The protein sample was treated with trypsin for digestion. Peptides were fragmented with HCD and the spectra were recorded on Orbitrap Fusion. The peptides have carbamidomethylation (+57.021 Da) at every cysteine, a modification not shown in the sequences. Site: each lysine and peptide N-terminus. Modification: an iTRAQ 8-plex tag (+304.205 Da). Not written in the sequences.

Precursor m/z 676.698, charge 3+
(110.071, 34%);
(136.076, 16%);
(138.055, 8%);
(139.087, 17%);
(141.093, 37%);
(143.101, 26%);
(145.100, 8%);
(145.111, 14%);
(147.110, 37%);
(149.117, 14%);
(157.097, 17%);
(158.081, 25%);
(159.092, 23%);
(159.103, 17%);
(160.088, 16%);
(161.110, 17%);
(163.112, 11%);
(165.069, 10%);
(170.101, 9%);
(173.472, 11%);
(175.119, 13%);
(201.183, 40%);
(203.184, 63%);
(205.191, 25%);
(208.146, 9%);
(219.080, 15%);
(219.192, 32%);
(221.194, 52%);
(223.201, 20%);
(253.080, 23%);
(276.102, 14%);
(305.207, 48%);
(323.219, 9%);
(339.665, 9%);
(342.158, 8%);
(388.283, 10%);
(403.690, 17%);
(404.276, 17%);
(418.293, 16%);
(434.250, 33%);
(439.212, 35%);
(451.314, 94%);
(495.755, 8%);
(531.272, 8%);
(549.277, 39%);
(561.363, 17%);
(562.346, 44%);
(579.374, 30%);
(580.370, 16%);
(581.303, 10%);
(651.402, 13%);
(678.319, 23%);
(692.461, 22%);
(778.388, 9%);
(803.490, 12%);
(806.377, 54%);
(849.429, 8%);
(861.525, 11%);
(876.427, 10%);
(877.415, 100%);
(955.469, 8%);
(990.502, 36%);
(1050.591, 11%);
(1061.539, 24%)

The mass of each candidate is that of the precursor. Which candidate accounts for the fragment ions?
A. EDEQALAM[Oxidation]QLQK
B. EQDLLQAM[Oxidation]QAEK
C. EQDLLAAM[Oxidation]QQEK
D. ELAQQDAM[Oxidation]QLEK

The peptide is EDEQALAM[Oxidation]QLQK (A).

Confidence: 99%
Peak identities: y1 at 451.314, y2 at 579.374, y3 at 692.461, b1 at 434.250, b2 at 549.277, b3 at 678.319, b4 at 806.377, b5 at 877.415, b6 at 990.502, b7 at 1061.539, y2-H2O at 561.363, y2-NH3 at 562.346, y4-NH3 at 803.490, b2-H2O at 531.272, a4 at 778.388